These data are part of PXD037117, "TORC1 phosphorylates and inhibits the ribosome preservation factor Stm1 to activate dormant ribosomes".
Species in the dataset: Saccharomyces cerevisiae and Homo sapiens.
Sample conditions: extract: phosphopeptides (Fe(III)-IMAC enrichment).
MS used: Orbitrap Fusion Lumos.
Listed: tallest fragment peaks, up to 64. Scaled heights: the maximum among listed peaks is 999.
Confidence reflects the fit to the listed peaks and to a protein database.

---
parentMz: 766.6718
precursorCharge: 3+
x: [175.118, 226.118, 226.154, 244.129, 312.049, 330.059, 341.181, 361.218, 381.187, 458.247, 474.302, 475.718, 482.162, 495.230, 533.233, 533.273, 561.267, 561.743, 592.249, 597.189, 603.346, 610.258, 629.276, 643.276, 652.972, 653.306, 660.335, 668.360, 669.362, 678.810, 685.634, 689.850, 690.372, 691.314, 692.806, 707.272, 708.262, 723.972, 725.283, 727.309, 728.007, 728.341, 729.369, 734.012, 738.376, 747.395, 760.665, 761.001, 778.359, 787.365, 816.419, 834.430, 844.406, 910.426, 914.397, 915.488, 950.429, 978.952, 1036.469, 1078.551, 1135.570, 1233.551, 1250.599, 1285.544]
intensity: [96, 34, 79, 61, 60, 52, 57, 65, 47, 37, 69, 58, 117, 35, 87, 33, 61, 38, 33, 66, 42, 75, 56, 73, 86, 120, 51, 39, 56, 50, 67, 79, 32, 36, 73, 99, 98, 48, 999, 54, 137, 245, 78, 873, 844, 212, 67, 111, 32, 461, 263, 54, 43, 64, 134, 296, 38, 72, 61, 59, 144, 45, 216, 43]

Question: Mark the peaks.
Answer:
y1 +R: 175.118
y3 +SV: 361.218
y4 +I: 474.302
y5 +E: 603.346
y6 +S: 690.372
y7 +G: 747.395
y8 +S[Phospho]: 914.397
y11 +GYV: 1233.551
y14++ +PKD: 787.365
y18+++: 685.634
y19+++ +D: 723.972
b2 +KD: 244.129
b3 +H: 381.187
b4 +N: 495.230
b5 +D: 610.258
b6 +D: 725.283
b8 +PK: 950.429
b8++: 475.718
b9++ +D: 533.233
b10++ +G: 561.743
b11 +Y: 1285.544
b11++: 643.276
b12++ +V: 692.806
y8-H3PO4: 816.419
y9-H3PO4: 915.488
y9-H3PO4++: 458.247
y10-H3PO4: 1078.551
y11-H3PO4: 1135.570
y12-H3PO4: 1250.599
y13-H3PO4++: 689.850
y14-H3PO4++: 738.376
y14-H2O++: 778.359
y17-H3PO4++: 910.426
y18-H3PO4++: 978.952
y19-H3PO4++: 1036.469
b2-H2O: 226.118
b5-H2O: 592.249
b6-H2O: 707.272
b6-NH3: 708.262
precursor-H3PO4+++: 734.012
precursor-H2O+++: 760.665
precursor-NH3+++: 761.001
internal PK: 226.154
internal DPK: 341.181
internal DHND: 482.162
internal PKDGY: 561.267
internal PKDGYV: 660.335

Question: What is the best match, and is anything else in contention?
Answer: KDHNDDPKDGYVS[Phospho]GSEISVR - secure, 98%